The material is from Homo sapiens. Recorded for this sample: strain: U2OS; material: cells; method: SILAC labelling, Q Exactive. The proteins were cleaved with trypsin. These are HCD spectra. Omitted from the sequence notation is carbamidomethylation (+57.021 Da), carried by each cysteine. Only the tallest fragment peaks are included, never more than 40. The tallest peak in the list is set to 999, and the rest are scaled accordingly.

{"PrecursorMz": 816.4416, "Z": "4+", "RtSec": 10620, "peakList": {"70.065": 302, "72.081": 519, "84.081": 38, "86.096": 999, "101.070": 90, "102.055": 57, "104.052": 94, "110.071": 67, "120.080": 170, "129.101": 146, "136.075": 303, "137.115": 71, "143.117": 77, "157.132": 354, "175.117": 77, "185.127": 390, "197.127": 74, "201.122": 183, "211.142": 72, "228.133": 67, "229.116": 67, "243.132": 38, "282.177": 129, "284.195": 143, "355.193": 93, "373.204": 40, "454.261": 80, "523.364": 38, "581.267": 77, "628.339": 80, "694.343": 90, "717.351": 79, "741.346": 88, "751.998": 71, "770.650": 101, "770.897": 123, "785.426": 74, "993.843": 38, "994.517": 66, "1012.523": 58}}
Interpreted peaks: 72.081: imm. V | 84.081: imm. K-NH3 | 86.096: imm. L/I | 101.070: imm. Q | 102.055: imm. E | 136.075: imm. Y | 157.132: a2 | 175.117: y1 | 185.127: b2 | 201.122: int. DI-CO | 229.116: int. DI | 243.132: int. EI | 284.195: b3 | 581.267: y4 | 694.343: y5 | 993.843: y24^3
Likeliest peptide: ALVAYYQKYVDEASKKEIKDILIQYDR
Confidence in the match: tentative
Neutral mass: 3261.737 Da